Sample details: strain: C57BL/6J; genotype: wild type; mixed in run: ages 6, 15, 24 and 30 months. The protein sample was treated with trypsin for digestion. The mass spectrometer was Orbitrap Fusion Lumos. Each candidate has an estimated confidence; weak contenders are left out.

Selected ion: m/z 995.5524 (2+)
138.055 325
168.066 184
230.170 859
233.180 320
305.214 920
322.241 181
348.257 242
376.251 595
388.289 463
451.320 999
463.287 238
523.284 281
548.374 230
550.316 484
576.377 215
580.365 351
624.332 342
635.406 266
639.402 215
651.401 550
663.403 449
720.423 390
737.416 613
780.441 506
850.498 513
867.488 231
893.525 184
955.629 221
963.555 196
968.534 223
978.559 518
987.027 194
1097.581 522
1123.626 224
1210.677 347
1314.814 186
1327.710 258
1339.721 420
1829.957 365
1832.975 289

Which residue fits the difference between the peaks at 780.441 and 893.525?
With a residue mass of 113.084, leucine or isoleucine (L/I) matches the gap of 113.084.

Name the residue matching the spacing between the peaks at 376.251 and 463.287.
Subtraction gives 87.036, which matches the residue mass of serine (S) (87.032).

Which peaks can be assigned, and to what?
451.320 (y1 +K(tmtpro)), 580.365 (y2 +E), 651.401 (y3 +A), 780.441 (y4 +E), 893.525 (y5 +I), 1123.626 (y7 +TE), 1327.710 (y9 +GF), 376.251 (b1 +(tmtpro)-A), 463.287 (b2 +S), 550.316 (b3 +S), 663.403 (b4 +L), 720.423 (b5 +G), 867.488 (b6 +F), 968.534 (b7 +T), 1097.581 (b8 +E), 1210.677 (b9 +I), 1339.721 (b10 +E), 348.257 (a1), 635.406 (a4), 987.027 (parent-17^2), 305.214 (cleaved tag)

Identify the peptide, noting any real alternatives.
(tmtpro)-ASSLGFTEIEAEK(tmtpro)
Match probability: 99%

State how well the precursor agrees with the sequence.
The deviation from the calculated m/z of 995.5531 is -0.7 ppm.

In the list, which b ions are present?
b1, b2, b3, b4, b5, b6, b7, b8, b9 and b10.